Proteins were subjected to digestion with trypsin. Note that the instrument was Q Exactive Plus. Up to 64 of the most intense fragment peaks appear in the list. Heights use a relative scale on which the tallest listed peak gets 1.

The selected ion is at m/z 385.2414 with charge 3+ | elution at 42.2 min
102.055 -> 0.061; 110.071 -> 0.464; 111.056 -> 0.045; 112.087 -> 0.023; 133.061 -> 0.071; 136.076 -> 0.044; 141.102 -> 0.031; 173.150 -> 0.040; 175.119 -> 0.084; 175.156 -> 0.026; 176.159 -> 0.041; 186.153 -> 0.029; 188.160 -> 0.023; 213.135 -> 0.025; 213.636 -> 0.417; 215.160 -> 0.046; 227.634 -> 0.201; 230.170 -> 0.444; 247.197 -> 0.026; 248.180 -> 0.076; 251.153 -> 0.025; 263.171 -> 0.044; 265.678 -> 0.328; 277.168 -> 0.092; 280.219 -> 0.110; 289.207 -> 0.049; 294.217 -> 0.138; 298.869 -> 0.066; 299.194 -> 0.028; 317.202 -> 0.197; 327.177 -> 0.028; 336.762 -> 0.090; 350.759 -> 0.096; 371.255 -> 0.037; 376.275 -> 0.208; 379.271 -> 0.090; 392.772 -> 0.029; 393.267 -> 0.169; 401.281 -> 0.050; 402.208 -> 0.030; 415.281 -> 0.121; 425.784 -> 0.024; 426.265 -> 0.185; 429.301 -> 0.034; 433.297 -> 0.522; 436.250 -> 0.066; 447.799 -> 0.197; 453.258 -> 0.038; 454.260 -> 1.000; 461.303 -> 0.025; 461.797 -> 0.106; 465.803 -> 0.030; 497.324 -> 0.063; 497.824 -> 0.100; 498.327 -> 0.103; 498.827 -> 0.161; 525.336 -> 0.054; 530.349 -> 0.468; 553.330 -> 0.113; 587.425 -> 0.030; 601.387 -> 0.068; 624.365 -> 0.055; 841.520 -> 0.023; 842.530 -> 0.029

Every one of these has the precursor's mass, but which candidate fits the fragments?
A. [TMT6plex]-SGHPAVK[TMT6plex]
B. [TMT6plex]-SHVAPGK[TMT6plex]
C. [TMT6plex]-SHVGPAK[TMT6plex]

Best fit: B
Matched b and y ions by option: 2 for A, 11 for B and 7 for C.

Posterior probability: 98%
Matched peaks: 110.07 = immonium H; 227.63 = b2²⁺; 230.17 = cleaved tag; 265.68 = y3²⁺; 277.17 = b3²⁺; 289.21 = a1; 317.20 = b1; 376.28 = y1; 426.27 = a2; 433.30 = y2; 436.25 = b2-H2O; 454.26 = b2; 525.34 = a3; 530.35 = y3; 553.33 = b3; 601.39 = y4; 624.37 = b4